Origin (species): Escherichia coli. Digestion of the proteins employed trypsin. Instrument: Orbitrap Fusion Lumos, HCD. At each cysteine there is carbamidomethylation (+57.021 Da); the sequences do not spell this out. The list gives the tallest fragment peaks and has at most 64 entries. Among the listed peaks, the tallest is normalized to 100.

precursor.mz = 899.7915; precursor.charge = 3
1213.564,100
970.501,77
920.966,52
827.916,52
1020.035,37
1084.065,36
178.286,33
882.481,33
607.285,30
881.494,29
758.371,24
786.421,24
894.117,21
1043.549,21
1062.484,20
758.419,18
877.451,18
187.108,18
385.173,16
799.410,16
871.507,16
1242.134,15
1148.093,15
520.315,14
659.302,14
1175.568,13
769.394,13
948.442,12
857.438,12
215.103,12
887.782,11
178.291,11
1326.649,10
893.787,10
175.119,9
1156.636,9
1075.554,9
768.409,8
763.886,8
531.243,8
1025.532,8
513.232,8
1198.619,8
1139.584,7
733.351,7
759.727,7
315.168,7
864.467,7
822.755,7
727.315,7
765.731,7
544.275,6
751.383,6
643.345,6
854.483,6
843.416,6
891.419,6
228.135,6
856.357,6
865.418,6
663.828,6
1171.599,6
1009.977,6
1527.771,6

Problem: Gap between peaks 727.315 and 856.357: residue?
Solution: Here the gap is 129.042, a match for glutamate (E) with its residue mass of 129.043.

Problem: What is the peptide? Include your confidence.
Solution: DVSTQQVVSVGASLIPFLEHDDANR (0.99)

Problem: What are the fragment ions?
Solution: {"175.119": "y1", "727.315": "y6", "856.357": "y7", "1213.564": "y10", "607.285": "y10(2+)", "1326.649": "y11", "663.828": "y11(2+)", "763.886": "y13(2+)", "799.410": "y14(2+)", "827.916": "y15(2+)", "877.451": "y16(2+)", "920.966": "y17(2+)", "970.501": "y18(2+)", "1020.035": "y19(2+)", "1084.065": "y20(2+)", "1148.093": "y21(2+)", "1198.619": "y22(2+)", "1242.134": "y23(2+)", "215.103": "b2", "531.243": "b5", "659.302": "b6", "758.371": "b7", "857.438": "b8", "1043.549": "b10", "1171.599": "b12", "1075.554": "y20-NH3(2+)", "1139.584": "y21-NH3(2+)", "385.173": "b4-H2O", "513.232": "b5-H2O", "1025.532": "b10-H2O", "187.108": "a2", "893.787": "p-H2O(3+)", "894.117": "p-NH3(3+)", "228.135": "internal QV", "315.168": "internal SVGA"}

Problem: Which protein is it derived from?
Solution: DNA-directed RNA polymerase subunit beta (rpoB, P0A8V4), residues 654 to 678.